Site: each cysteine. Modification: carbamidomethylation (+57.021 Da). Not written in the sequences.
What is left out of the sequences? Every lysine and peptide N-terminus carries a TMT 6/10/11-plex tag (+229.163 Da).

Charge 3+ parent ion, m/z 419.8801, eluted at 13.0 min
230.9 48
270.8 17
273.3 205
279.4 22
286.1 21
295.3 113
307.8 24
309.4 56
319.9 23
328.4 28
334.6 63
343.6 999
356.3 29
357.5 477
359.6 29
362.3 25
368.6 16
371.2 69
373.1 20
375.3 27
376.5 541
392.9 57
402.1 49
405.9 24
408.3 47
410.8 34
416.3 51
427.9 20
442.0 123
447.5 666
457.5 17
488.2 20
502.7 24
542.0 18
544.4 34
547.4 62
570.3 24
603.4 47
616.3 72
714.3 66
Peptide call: EGMS(ph)PAK
Probability: 0.99
Other contenders: none in contention
PTMs: phosphorylation on S4; Formula: C45[13C]8H91N10[15N]2O18PS; Calculated monoisotopic mass: 1256.6242 Da; Precursor error: -4.5 ppm; Share of listed intensity explained: 49%; Bonds covered: 5 of 6; Source protein: Serine/threonine-protein kinase PRP4 homolog (PRP4K, Q13523); Position in protein: 90-96; Species: Homo sapiens; Neutral mass: 1256.618 Da
Assignments:
376.5,y1+
447.5,y2+
544.4,y3+
356.3,y4++
416.3,b2+
547.4,b3+
714.3,b4+
442.0,b6++
392.9,b6-H3PO4++
357.5,b5-H3PO4++ or b4++

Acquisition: Species sampled: Homo sapiens. Conditions of this sample: strain: HEK293T; material: cells; extract: phosphopeptide enrichment (Fe-NTA); fraction: 4. The protein sample was treated with trypsin for digestion. The instrument in this experiment was Orbitrap Fusion Lumos; ions were fragmented by CID. The fragment scans are low resolution (about ±0.5 m/z).